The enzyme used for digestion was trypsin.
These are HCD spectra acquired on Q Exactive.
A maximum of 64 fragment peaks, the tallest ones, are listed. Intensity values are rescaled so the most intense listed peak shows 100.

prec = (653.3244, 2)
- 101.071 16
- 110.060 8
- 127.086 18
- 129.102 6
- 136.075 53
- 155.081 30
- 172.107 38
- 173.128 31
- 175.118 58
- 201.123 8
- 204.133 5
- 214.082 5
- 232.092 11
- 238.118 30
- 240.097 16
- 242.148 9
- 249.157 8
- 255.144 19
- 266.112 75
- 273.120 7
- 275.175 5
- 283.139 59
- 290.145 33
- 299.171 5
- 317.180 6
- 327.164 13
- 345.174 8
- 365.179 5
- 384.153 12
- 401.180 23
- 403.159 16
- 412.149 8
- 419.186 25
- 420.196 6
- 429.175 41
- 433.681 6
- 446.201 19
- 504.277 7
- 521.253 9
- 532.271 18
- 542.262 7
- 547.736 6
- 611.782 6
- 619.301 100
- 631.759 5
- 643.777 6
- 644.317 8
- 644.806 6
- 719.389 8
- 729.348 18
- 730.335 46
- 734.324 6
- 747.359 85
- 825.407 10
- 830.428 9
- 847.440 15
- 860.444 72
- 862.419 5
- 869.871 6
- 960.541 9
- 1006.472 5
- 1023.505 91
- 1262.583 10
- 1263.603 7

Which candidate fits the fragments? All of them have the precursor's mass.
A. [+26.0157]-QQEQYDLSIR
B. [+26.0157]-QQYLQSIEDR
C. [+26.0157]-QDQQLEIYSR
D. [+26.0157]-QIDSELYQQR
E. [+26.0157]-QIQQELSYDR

Answer: B
Matched b and y fragment ions: 4 for A, 11 for B, 2 for C, 2 for D and 4 for E.

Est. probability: 0.90
Fragment annotation: 101.071 immonium Q; 127.086 a1; 136.075 immonium Y; 155.081 b1; 173.128 SI-CO internal; 175.118 y1; 201.123 SI internal; 242.148 LQ internal; 255.144 a2; 266.112 b2-NH3; 273.120 y2-NH3; 283.139 b2; 290.145 y2; 365.179 y6-H2O^2+; 401.180 y3-H2O; 419.186 y3; 429.175 b3-NH3; 446.201 b3; 532.271 y4; 542.262 b4-NH3; 619.301 y5; 644.317 parent-H2O^2+; 644.806 parent-NH3^2+; 729.348 y6-H2O; 730.335 y6-NH3; 747.359 y6; 860.444 y7; 1006.472 y8-NH3; 1023.505 y8